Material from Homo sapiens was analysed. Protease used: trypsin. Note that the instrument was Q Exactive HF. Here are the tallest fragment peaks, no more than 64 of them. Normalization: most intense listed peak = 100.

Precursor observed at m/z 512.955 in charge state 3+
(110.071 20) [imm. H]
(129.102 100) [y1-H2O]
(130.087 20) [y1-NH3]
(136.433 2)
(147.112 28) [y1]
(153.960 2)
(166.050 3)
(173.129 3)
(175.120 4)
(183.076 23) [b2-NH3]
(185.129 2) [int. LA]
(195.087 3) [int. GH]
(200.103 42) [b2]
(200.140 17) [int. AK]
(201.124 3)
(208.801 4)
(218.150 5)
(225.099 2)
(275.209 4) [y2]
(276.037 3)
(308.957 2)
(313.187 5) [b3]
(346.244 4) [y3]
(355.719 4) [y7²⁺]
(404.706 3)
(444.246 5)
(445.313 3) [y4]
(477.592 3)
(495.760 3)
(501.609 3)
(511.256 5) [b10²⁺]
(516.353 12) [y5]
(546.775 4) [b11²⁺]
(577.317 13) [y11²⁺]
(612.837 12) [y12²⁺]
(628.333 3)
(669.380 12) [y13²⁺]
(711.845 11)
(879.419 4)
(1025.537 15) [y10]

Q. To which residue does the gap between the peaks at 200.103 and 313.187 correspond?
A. Gap 113.084: leucine or isoleucine (L/I), residue mass 113.084.

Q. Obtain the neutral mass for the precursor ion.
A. From (m/z − 1.00728) × 3 we get 1535.843 Da.

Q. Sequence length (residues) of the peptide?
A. Peptide length = 15 residues.

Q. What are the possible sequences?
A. AQLAKAEDGHAVAKK - 0.99

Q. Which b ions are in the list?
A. b2, b3, b10 and b11.

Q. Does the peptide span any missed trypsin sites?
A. The peptide has 2, after K5 and K14.

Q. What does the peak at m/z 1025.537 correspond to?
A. It is y10 at m/z 1025.537: the last 10 residues (AEDGHAVAKK), charge 1+.